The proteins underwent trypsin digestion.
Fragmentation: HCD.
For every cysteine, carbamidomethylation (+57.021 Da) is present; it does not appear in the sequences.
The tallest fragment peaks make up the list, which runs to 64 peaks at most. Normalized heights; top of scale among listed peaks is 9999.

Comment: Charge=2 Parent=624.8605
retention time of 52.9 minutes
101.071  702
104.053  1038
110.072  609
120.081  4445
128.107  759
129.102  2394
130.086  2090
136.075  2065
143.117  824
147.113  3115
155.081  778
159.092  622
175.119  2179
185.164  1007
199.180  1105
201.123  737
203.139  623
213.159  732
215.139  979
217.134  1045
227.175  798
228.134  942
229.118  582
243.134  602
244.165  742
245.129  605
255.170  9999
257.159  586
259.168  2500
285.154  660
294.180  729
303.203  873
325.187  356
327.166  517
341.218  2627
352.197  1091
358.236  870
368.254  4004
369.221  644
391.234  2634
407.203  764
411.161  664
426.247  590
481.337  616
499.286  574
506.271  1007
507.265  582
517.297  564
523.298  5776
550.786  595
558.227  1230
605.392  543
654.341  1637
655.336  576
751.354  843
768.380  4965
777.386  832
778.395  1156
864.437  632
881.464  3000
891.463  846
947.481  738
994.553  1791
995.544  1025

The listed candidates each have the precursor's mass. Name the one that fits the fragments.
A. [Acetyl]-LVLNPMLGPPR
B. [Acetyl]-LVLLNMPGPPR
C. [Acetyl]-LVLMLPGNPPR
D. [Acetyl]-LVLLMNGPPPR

Answer B: [Acetyl]-LVLLNMPGPPR.

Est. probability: 99%
Peak identities: M immonium (104.05) | a1 (128.11) | int. PG (155.08) | y1 (175.12) | int. VL-CO (185.16) | int. VL (213.16) | a2 (227.18) | int. LN (228.13) | b2 (255.17) | int. LLN (341.22) | y3-NH3 (352.20) | b3 (368.25) | y3 (369.22) | y4 (426.25) | b4 (481.34) | y5-NH3 (506.27) | y5 (523.30) | y6 (654.34) | y7-NH3 (751.35) | y7 (768.38) | y8-NH3 (864.44) | y8 (881.46) | y9 (994.55)